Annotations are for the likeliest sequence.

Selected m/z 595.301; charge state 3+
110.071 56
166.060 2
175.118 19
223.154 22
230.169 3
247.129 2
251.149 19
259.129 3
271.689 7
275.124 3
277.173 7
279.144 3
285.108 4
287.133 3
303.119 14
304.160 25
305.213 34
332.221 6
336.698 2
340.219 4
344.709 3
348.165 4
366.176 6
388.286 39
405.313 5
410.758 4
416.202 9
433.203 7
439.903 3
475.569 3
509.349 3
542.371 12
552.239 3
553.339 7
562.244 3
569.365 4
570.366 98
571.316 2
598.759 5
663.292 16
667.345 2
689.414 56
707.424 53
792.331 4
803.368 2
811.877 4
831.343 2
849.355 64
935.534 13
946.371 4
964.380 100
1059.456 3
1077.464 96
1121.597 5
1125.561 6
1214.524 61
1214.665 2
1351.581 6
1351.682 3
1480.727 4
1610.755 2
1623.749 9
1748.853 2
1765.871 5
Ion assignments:
* 110.071 = imm(H)
* 175.118 = y1
* 223.154 = int. HL-CO
* 247.129 = int. HH-CO
* 251.149 = int. HL
* 275.124 = int. HH
* 277.173 = b2-NH3 2+
* 287.133 = y2-NH3
* 304.160 = y2
* 305.213 = whole tag
* 366.176 = int. HLD
* 405.313 = a1
* 410.758 = b4 2+
* 433.203 = y3
* 542.371 = a2
* 553.339 = b2-NH3
* 562.244 = y4
* 570.366 = b2
* 598.759 = y10-H2O 2+
* 663.292 = y5
* 667.345 = b9-H2O 2+
* 689.414 = b3-H2O
* 707.424 = b3
* 792.331 = y6
* 831.343 = y7-H2O
* 849.355 = y7
* 935.534 = b5
* 946.371 = y8-H2O
* 964.380 = y8
* 1059.456 = y9-H2O
* 1077.464 = y9
* 1121.597 = b7
* 1214.524 = y10
* 1351.581 = y11
* 1351.682 = b9
* 1480.727 = b10
Potential peptides:
* K[TMTpro]HHLDGETEEER	90%
* [TMTpro]-KHHLDGETEEER	10%
Same sequence; the site is what is uncertain.
Modifications: a TMTpro tag on K1
Theoretical neutral mass: 1782.8821 Da
Intensity explained: 84%
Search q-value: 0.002
Protein match: Glutathione S-transferase Mu 1 (Gstm1, P10649)

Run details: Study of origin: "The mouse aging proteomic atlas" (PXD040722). The sample under study is from Mus musculus. Sample conditions: strain: C57BL/6J; genotype: wild type; mixed in run: ages 6, 15, 24 and 30 months. The enzyme used for digestion was trypsin. The spectra were recorded on Orbitrap Fusion Lumos.